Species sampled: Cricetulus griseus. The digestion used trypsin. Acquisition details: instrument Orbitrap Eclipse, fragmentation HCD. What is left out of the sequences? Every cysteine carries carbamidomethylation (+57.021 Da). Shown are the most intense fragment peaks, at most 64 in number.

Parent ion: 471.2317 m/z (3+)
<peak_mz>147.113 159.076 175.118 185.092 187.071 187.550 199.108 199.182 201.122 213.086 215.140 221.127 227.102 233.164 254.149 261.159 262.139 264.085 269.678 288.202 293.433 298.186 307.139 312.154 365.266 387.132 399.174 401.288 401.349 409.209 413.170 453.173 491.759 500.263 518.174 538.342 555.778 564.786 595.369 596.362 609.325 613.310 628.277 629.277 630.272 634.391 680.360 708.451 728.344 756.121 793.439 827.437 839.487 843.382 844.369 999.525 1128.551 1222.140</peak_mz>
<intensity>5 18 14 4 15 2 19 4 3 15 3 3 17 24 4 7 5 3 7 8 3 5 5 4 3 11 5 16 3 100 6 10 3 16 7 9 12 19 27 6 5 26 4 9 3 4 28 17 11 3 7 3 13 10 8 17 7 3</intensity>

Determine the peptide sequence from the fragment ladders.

With a charge of 3+, the precursor at m/z 471.2317 amounts to 1410.673 Da as a neutral molecule.

y series, C-terminal residue first, counted from water plus a proton (19.018):
y1 175.118: +156.100 = R
y2 288.202: +113.084 = L/I
y3 401.288: +113.086 = L/I
y4 538.342: +137.054 = H
y5 595.369: +57.027 = G
y6 708.451: +113.082 = L/I
y7 839.487: +131.036 = M
y8 999.525: +160.038 = C(+57.02)
y9 1128.551: +129.026 = E
Difference between MH+ and the last y ion: 283.13 = a gap that fits P + W (order open)

b series, read from the N-terminus, starting from a proton (1.007):
b 187.071: +186.064 = a gap that fits W, or A + D, or E + G (order open)
b 413.170: +226.099 = a gap that fits E + P (order open)

Between the cleavages of b 187.071 and y 1128.551, by the precursor mass: 97.07 = P

Sequence with mass gaps: [186.064]PECMLGHLLR. Read L as L or I.

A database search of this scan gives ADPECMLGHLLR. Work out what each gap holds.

186.064 = AD (calculated 186.064)
Peptide mass: 1410.675 Da (calculated).

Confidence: 99%
Peaks accounted for:
159.076: a2
175.118: y1
185.092: internal DP-28
187.071: b2
199.108: internal PE-28
213.086: internal DP
227.102: internal PE
261.159: y4-17(2+)
269.678: y4(2+)
288.202: y2
298.186: y5(2+)
387.132: internal PEC
401.288: y3
409.209: y10(3+)
413.170: b4
491.759: y8-17(2+)
500.263: y8(2+)
518.174: internal PECM
538.342: y4
555.778: y9-18(2+)
564.786: y9(2+)
595.369: y5
613.310: y10(2+)
708.451: y6
839.487: y7
999.525: y8
1128.551: y9